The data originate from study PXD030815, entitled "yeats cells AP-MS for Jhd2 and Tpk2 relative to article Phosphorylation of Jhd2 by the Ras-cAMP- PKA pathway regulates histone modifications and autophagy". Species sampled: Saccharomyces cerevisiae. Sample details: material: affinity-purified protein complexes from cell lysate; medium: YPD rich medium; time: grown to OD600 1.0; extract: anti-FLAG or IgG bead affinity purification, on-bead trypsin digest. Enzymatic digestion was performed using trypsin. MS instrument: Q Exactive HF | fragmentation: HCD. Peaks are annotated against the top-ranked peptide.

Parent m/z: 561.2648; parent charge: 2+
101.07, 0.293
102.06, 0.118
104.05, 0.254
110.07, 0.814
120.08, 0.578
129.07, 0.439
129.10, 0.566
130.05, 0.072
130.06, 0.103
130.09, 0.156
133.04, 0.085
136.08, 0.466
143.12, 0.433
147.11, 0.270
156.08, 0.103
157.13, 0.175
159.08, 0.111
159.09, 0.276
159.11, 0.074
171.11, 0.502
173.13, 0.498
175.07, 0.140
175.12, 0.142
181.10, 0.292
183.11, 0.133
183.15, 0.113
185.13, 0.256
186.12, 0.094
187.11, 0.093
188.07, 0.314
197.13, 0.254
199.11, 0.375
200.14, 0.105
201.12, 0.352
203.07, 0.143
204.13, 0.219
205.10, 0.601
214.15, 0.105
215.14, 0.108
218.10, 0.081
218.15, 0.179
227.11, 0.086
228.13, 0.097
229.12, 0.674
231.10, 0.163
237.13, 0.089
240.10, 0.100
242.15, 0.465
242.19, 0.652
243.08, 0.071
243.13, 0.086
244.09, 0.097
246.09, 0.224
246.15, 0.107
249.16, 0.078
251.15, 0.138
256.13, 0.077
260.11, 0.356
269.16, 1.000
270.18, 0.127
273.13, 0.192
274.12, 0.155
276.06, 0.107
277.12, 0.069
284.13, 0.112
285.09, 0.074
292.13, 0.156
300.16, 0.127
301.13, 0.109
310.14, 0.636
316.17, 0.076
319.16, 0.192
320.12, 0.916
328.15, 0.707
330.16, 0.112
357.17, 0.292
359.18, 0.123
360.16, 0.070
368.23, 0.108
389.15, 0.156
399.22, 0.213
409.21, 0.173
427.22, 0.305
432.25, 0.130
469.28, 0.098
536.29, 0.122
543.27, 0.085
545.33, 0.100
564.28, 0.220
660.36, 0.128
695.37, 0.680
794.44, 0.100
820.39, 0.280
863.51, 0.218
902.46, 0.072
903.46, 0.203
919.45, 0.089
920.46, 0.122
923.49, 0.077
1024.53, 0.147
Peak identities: 147.11 [y1 +K], 204.13 [y2 +G], 319.16 [y3 +N[Deamidated]], 432.25 [y4 +L], 545.33 [y5 +I], 660.36 [y6 +D], 820.39 [y7 +C[Carbamidomethyl]], 919.45 [y8 +V], 203.07 [b2 +DS], 129.10 [y1-18], 130.09 [y1-17], 186.12 [y2-18], 187.11 [y2-17], 284.13 [b3-18], 175.07 [a2], 133.04 [imm C(cam)]
Top hit: DSVC[Carbamidomethyl]DILN[Deamidated]GK
ID confidence: fairly confident, 90%
PTMs: carbamidomethylation on C4 and deamidation on N8 | Formula: C45H76N12O19S | Theoretical neutral mass: 1120.5070 Da | Precursor mass error: +7.1 ppm | Share of listed intensity explained: 12% | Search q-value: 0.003 | Source protein: Phospho-2-dehydro-3-deoxyheptonate aldolase, phenylalanine-inhibited (ARO3, P14843) | Residues: 50-59 | Protein's organism: Saccharomyces cerevisiae | Measured neutral mass: 1120.515 Da